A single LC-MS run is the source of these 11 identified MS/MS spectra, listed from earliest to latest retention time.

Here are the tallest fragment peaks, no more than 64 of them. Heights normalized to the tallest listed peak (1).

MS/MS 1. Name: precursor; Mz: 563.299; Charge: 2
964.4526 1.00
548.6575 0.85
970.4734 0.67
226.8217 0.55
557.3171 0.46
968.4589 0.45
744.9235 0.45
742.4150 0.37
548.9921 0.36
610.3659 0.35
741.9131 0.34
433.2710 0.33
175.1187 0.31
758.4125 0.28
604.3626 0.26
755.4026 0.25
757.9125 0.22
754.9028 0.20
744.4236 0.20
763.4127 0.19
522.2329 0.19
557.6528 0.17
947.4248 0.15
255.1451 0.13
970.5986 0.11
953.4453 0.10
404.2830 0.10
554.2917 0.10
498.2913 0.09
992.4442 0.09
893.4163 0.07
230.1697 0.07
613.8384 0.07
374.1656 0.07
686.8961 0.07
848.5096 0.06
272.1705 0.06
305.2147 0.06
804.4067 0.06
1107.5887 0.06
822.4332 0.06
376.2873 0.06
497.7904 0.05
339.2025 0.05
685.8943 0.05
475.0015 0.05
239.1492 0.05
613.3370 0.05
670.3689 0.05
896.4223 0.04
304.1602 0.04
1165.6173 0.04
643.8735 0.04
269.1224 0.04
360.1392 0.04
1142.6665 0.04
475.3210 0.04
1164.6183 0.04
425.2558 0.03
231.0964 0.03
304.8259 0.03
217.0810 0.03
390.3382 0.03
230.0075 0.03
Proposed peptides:
1. [+304.2071]-VAEMSER	0.90
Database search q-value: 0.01; Order not fixed by the main ion series: M4-S5
Assigned peaks:
mz,ion
175.1187,y1
304.1602,y2
522.2329,y4
404.2830,b1
475.3210,b2
604.3626,b3
822.4332,b5
374.1656,y3-NH3
376.2873,a1
554.2917,precursor-H2O++
305.2147,tag ion

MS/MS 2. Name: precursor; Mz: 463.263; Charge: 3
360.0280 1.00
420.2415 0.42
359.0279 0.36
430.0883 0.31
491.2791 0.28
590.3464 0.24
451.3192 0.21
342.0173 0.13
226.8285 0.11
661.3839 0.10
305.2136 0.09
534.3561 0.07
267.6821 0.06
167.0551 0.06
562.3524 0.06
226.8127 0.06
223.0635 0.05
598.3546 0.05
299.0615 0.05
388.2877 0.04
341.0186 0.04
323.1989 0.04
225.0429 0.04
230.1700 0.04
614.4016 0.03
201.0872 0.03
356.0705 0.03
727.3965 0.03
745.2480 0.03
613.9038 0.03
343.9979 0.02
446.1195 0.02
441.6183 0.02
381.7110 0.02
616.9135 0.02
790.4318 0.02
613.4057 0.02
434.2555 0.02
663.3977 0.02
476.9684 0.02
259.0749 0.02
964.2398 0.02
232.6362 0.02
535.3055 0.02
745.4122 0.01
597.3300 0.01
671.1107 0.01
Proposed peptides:
1. [+304.2071]-DAVAEM[+15.9949]K[+304.2071]	0.99
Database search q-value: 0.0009; Order not fixed by the main ion series: none
Assigned peaks:
mz,ion
451.3192,y1
598.3546,y2
727.3965,y3
420.2415,b1
491.2791,b2
590.3464,b3
661.3839,b4
790.4318,b5
534.3561,y2-CH4SO
663.3977,y3-CH4SO
562.3524,a3
305.2136,tag ion

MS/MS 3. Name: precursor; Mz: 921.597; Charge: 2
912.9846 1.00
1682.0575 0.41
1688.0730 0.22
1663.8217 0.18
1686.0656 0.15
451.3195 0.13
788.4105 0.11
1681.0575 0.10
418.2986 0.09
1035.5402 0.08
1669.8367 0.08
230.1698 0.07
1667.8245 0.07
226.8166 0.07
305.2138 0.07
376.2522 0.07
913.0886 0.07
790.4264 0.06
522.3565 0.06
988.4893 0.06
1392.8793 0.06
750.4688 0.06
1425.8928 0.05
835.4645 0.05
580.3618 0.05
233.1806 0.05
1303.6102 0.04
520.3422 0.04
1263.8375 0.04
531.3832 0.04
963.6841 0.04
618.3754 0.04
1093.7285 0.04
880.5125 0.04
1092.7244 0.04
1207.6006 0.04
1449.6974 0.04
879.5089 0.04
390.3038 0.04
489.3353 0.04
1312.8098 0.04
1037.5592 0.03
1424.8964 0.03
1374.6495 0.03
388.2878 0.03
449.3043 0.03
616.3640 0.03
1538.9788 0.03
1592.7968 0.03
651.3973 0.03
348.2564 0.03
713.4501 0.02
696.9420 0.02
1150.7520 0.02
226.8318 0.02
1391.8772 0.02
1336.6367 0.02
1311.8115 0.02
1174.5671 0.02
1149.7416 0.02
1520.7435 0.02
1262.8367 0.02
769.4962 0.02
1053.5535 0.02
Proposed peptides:
1. [+304.2071]-ILK[+304.2071]EGIEK[+304.2071]	0.90
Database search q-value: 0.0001; Order not fixed by the main ion series: none
Assigned peaks:
mz,ion
451.3195,y1
580.3618,y2
750.4688,y4
879.5089,y5
1311.8115,y6
1424.8964,y7
418.2986,b1
531.3832,b2
963.6841,b3
1092.7244,b4
1149.7416,b5
1262.8367,b6
1391.8772,b7
390.3038,a1
913.0886,precursor-NH3++
305.2138,tag ion
880.5125,y5 M+1
1093.7285,b4 M+1
1150.7520,b5 M+1
1425.8928,y7 M+1

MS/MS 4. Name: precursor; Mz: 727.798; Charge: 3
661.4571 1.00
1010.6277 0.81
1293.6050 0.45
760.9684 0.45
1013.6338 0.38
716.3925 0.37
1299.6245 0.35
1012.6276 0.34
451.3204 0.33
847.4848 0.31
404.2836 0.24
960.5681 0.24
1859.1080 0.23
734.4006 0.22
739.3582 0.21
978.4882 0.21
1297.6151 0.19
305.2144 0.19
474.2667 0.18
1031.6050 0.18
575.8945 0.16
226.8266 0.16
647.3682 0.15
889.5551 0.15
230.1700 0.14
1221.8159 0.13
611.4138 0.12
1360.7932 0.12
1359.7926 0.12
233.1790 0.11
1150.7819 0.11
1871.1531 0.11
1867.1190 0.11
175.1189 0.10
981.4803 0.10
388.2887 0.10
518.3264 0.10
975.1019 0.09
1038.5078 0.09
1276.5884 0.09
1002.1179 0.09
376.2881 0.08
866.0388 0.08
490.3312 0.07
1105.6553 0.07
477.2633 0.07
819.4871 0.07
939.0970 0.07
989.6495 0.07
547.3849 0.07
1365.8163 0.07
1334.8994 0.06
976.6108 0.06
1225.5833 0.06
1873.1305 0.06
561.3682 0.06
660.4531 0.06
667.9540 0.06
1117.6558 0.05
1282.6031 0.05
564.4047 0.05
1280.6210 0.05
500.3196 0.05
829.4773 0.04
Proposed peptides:
1. [+304.2071]-VNESLLAGK[+304.2071]PIK[+304.2071]	0.99
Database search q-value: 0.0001; Order not fixed by the main ion series: none
Assigned peaks:
mz,ion
451.3204,y1
564.4047,y2
661.4571,y3
547.3849,y4++
1150.7819,y5
575.8945,y5++
1221.8159,y6
611.4138,y6++
1334.8994,y7
667.9540,y7++
889.5551,y11++
404.2836,b1
518.3264,b2
647.3682,b3
734.4006,b4
847.4848,b5
960.5681,b6
1031.6050,b7
760.9684,b9++
866.0388,b11++
500.3196,b2-H2O
716.3925,b4-H2O
829.4773,b5-H2O
376.2881,a1
490.3312,a2
819.4871,a5
561.3682,internal-AGK[+304.2071]
305.2144,tag ion

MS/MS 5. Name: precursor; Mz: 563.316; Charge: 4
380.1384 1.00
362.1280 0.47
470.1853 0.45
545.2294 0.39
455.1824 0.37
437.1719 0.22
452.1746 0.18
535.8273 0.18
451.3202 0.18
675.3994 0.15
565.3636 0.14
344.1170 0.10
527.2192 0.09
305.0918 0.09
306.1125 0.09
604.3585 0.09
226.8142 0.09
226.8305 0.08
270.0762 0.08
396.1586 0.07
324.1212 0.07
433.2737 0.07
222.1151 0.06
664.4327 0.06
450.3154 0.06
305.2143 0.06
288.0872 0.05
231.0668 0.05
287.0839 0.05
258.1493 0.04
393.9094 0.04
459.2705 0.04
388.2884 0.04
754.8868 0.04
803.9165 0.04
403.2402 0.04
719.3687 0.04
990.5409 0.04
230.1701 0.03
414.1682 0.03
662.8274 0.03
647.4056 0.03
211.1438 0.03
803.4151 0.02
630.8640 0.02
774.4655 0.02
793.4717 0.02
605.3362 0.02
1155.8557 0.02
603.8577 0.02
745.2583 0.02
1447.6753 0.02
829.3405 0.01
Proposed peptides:
1. [+304.2071]-QEIVTDPLEQEVNK[+304.2071]	0.90
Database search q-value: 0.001; Order not fixed by the main ion series: E2-I3, T5-D6, P7-Q10
Assigned peaks:
mz,ion
451.3202,y1
565.3636,y2
664.4327,y3
793.4717,y4
630.8640,y8++
433.2737,b1
675.3994,b3
774.4655,b4
990.5409,b6
647.4056,a3
305.2143,tag ion

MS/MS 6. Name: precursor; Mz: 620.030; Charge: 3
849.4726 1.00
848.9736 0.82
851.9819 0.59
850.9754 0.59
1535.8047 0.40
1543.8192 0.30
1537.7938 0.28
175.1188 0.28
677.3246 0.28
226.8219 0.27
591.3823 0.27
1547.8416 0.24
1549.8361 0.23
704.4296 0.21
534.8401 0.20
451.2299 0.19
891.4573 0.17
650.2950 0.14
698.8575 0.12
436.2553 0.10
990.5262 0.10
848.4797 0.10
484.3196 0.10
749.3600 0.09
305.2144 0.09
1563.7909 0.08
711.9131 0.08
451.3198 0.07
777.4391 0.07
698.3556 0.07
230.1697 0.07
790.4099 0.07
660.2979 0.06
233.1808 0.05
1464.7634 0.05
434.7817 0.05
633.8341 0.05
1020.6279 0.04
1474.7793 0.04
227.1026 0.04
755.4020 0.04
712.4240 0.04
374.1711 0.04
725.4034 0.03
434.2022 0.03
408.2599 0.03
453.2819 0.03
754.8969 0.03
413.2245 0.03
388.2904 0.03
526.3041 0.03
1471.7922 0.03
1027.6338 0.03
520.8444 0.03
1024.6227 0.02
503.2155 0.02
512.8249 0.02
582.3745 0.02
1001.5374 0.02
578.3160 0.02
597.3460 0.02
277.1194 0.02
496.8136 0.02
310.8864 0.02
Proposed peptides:
1. [+304.2071]-MK[+304.2071]VTLPEFER	0.99
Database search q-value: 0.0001; Order not fixed by the main ion series: P6-E7, F8-E9
Assigned peaks:
mz,ion
175.1188,y1
451.2299,y3
677.3246,y5
790.4099,y6
891.4573,y7
990.5262,y8
711.9131,y9++
436.2553,b1
434.7817,b2++
484.3196,b3++
534.8401,b4++
591.3823,b5++
704.4296,b7++
434.2022,y3-NH3
660.2979,y5-NH3
582.3745,b5-H2O++
408.2599,a1
374.1711,internal-PEF
503.2155,internal-PEFE
305.2144,tag ion

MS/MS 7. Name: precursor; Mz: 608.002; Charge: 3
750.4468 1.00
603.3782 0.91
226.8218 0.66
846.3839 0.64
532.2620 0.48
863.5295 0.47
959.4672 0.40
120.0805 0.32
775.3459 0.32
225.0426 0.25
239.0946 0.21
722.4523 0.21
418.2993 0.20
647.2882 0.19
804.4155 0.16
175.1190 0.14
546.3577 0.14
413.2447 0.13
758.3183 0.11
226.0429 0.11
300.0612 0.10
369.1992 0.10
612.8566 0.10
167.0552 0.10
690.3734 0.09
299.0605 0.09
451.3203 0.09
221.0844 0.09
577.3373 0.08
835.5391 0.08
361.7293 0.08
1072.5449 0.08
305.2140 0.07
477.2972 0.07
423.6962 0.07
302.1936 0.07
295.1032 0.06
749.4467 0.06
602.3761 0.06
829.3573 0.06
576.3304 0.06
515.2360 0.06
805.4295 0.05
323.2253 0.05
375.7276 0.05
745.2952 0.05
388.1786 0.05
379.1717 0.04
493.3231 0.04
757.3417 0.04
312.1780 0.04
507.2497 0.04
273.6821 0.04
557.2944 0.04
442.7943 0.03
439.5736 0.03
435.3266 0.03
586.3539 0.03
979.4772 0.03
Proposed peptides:
1. [+304.2071]-LQGFIIAQDYGHR	0.99
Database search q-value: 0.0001; Order not fixed by the main ion series: none
Assigned peaks:
mz,ion
175.1190,y1
312.1780,y2
369.1992,y3
532.2620,y4
647.2882,y5
775.3459,y6
388.1786,y6++
846.3839,y7
423.6962,y7++
959.4672,y8
1072.5449,y9
418.2993,b1
546.3577,b2
603.3782,b3
750.4468,b4
863.5295,b5
515.2360,y4-NH3
757.3417,y6-H2O
758.3183,y6-NH3
379.1717,y6-H2O++
829.3573,y7-NH3
586.3539,b3-NH3
722.4523,a4
835.5391,a5
120.0805,immonium F
305.2140,tag ion

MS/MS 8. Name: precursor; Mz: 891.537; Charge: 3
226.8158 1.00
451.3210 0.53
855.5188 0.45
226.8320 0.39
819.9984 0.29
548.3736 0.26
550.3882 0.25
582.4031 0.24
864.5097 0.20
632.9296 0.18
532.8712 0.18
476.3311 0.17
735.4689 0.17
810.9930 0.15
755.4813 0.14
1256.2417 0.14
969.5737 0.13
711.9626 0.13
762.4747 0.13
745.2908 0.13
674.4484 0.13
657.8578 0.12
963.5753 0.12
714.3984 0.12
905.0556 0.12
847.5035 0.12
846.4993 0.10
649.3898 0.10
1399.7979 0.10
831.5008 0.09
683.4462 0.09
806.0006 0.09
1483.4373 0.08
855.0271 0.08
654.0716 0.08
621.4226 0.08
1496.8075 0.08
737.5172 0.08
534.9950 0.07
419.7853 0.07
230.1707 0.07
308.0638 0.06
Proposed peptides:
1. [+304.2071]-K[+304.2071]TLLVTTGSEAVENAVK[+304.2071]	0.99
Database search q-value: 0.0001; Order not fixed by the main ion series: none
Assigned peaks:
mz,ion
451.3210,y1
550.3882,y2
621.4226,y3
735.4689,y4
864.5097,y5
963.5753,y6
737.5172,b1
419.7853,b2++
476.3311,b3++
532.8712,b4++
582.4031,b5++
632.9296,b6++
683.4462,b7++
711.9626,b8++
755.4813,b9++
819.9984,b10++
855.5188,b11++
905.0556,b12++
969.5737,b13++
846.4993,y5-H2O
674.4484,b7-H2O++
810.9930,b10-H2O++

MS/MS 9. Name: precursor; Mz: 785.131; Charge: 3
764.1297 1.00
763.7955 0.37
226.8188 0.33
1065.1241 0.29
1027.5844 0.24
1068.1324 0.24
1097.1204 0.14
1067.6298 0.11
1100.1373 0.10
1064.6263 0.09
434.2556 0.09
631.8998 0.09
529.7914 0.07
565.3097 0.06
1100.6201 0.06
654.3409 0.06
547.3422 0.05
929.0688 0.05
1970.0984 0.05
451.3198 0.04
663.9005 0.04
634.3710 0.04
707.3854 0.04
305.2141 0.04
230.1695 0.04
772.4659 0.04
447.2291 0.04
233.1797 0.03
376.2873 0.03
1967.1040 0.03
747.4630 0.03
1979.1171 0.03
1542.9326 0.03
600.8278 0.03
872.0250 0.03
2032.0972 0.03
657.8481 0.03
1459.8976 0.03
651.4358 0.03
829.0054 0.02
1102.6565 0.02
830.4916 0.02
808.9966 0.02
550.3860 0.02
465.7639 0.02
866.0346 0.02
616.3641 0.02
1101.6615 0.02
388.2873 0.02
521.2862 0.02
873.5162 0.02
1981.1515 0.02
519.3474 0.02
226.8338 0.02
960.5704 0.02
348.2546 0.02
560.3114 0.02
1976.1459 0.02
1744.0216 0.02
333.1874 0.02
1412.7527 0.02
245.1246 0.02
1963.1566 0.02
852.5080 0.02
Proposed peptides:
1. [+304.2071]-EISLM[+15.9949]K[+304.2071]PGSLLINASR	0.99
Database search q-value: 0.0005; Order not fixed by the main ion series: S9-L11, A14-R16
Assigned peaks:
mz,ion
333.1874,y3
447.2291,y4
560.3114,y5
873.5162,y8
465.7639,y9++
1027.5844,y10
1459.8976,y11
960.5704,y15++
434.2556,b1
547.3422,b2
634.3710,b3
747.4630,b4
663.9005,b6++
245.1246,y2-NH3
1542.9326,y12-CH4SO
616.3641,b3-H2O
830.4916,b5-CH4SO
519.3474,a2
763.7955,precursor-CH4SO+++
305.2141,tag ion
764.1297,precursor-CH4SO+++ M+1

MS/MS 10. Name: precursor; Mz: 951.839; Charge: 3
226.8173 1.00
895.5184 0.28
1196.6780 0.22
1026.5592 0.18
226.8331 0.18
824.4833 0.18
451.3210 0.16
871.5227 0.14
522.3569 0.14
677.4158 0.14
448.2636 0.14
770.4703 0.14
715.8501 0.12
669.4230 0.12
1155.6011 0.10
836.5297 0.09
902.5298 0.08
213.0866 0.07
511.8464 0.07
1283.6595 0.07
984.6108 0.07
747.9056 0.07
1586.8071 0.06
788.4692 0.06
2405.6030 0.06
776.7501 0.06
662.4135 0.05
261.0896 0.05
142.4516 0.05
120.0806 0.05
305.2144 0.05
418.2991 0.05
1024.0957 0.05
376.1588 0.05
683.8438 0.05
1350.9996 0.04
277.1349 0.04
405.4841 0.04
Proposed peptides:
1. [+304.2071]-TGTLFAMEQM[+15.9949]GVAPDLTTFAK[+304.2071]	0.99
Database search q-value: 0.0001; Order not fixed by the main ion series: T1-L4, M10-V12, P14-D15
Assigned peaks:
mz,ion
451.3210,y1
522.3569,y2
669.4230,y3
770.4703,y4
871.5227,y5
984.6108,y6
1196.6780,y8
677.4158,b4
824.4833,b5
895.5184,b6
1026.5592,b7
1155.6011,b8
1283.6595,b9
1586.8071,b12
213.0866,internal-PD
261.0896,internal-ME
120.0806,immonium F
305.2144,tag ion

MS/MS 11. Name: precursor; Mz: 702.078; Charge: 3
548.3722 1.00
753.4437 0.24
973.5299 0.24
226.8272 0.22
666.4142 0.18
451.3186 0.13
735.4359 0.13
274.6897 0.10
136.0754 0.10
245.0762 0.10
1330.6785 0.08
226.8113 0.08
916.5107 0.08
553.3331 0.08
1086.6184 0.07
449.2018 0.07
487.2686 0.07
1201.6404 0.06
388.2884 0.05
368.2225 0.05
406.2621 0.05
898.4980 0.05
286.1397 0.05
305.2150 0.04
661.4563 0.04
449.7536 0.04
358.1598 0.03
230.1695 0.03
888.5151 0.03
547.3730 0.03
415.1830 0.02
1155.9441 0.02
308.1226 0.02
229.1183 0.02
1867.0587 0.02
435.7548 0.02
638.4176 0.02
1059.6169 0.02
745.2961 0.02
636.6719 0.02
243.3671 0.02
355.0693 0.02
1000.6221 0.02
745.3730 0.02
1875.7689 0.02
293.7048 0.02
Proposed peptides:
1. [+304.2071]-TFLSYGLDELIPK[+304.2071]	0.99
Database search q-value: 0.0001; Order not fixed by the main ion series: none
Assigned peaks:
mz,ion
451.3186,y1
548.3722,y2
274.6897,y2++
661.4563,y3
406.2621,b1
553.3331,b2
666.4142,b3
753.4437,b4
916.5107,b5
973.5299,b6
1086.6184,b7
1201.6404,b8
1330.6785,b9
735.4359,b4-H2O
898.4980,b5-H2O
638.4176,a3
888.5151,a5
229.1183,internal-LD
245.0762,internal-DE
286.1397,internal-GLD
308.1226,internal-SYG
358.1598,internal-LDE
415.1830,internal-GLDE
449.2018,internal-YGLD
136.0754,immonium Y
305.2150,tag ion

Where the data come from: The protease here was trypsin. Instrument of acquisition: Orbitrap Fusion Lumos.